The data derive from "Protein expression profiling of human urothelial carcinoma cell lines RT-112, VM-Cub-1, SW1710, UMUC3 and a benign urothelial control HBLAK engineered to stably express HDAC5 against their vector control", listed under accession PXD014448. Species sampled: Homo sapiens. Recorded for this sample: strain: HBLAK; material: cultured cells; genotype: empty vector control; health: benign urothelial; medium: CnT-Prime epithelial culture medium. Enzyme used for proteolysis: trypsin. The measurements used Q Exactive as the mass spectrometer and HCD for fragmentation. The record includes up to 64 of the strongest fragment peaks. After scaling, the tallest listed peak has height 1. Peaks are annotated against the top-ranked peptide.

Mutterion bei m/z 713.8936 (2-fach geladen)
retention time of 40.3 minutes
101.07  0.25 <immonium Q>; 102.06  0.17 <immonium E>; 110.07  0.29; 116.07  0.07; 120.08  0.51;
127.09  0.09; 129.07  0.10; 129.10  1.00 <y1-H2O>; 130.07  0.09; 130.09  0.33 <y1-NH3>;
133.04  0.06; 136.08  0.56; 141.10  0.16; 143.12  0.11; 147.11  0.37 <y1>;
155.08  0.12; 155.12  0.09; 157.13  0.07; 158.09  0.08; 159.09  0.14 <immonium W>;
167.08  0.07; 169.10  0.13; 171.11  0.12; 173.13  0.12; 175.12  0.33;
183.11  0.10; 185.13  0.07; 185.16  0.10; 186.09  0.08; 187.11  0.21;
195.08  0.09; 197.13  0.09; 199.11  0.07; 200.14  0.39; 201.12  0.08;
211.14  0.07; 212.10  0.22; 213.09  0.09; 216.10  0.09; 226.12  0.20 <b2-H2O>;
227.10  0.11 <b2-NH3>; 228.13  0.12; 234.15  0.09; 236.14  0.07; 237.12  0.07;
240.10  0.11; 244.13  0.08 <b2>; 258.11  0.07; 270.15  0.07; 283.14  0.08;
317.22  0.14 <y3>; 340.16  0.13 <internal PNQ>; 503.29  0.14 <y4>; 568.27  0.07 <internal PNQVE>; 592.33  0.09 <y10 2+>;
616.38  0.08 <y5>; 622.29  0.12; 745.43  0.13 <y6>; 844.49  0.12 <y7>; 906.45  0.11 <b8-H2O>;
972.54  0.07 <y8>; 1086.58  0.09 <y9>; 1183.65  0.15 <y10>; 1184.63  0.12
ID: KDPNQVELWGLK
Confidence in the match: probable, 90%
Modified residues: none; Mass error: +7.7 ppm; Explained intensity: 41%; Cleavages seen: 9 of 11; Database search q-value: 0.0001; Species: Homo sapiens; Neutral mass: 1425.773 Da; Order taken from the database: K1-D2, G10-L11